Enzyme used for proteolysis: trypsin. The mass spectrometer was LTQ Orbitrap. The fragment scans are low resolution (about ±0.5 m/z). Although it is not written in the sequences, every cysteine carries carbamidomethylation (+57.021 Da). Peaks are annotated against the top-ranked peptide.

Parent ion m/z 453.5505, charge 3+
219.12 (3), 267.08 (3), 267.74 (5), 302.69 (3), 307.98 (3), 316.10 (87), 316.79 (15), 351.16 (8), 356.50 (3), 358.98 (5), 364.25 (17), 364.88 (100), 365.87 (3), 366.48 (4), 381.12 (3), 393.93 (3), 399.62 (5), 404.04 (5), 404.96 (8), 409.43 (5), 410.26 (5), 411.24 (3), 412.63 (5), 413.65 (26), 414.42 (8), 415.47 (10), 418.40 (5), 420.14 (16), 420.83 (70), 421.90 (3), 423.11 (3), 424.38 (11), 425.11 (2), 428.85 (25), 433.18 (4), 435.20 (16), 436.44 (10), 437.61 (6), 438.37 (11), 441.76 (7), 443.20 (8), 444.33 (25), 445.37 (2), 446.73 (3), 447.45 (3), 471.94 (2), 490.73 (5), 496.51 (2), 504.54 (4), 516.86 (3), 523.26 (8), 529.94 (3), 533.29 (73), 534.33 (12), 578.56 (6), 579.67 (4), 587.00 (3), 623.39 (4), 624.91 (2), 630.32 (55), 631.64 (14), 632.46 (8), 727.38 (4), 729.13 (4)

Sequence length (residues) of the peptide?
12 residues in total.

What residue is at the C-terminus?
Arginine (R).

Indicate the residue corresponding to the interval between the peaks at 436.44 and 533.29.
The gap is 96.85, which matches proline (P), residue mass 97.05.

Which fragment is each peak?
mz,ion
316.10,y6(2+)
533.29,y5
420.83,p-H3PO4(3+)
630.32,y6
364.25,y7(2+)
534.33,y5 M+1
438.37,b3
436.44,y4
404.96,b7-H2O(2+)
418.40,y4-H2O

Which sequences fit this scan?
NRS(+79.97)PPPPPGGFR
ID confidence: 99%

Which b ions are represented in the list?
b3.

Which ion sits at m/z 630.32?
m/z 630.32 is y6: the last 6 residues (PPGGFR), charge 1+.

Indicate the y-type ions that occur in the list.
y4, y5, y6 and y7.